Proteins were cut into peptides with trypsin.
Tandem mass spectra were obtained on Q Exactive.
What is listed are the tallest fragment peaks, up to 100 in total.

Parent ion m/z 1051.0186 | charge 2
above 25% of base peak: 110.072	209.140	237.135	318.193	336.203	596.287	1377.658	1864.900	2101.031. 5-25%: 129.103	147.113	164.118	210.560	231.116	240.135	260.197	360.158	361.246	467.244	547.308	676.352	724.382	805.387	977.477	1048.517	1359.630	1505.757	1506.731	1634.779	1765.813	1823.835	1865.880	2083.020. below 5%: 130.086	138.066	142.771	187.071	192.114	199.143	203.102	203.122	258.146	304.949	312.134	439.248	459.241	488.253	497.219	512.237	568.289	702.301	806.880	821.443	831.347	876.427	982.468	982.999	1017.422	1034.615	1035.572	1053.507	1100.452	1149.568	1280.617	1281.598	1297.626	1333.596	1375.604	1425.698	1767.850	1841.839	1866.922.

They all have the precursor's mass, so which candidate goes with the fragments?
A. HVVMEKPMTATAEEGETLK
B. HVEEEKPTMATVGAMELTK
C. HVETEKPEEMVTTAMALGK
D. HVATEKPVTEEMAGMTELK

A fits best.

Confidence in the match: firm, 99%
Ions assigned: 147.113 = y1, 260.197 = y2, 361.246 = y3, 547.308 = y5, 676.352 = y6, 805.387 = y7, 876.427 = y8, 977.477 = y9, 1048.517 = y10, 1149.568 = y11, 1280.617 = y12, 1377.658 = y13, 1505.757 = y14, 1634.779 = y15, 1765.813 = y16, 1864.900 = y17, 237.135 = b2, 336.203 = b3, 467.244 = b4, 596.287 = b5, 724.382 = b6, 821.443 = b7, 1053.507 = b9, 1425.698 = b13, 1841.839 = b17, 129.103 = y1-H2O, 130.086 = y1-NH3, 1359.630 = y13-H2O, 318.193 = b3-H2O, 1823.835 = b17-H2O, 209.140 = a2, 439.248 = a4, 568.289 = a5, 2101.031 = parent, 187.071 = internal-EG, 199.143 = internal-VV, 203.122 = internal-VM-CO, 231.116 = internal-VM, 240.135 = internal-EK-H2O, 258.146 = internal-EK, 360.158 = internal-VME, 488.253 = internal-VMEK, 110.072 = Imm-H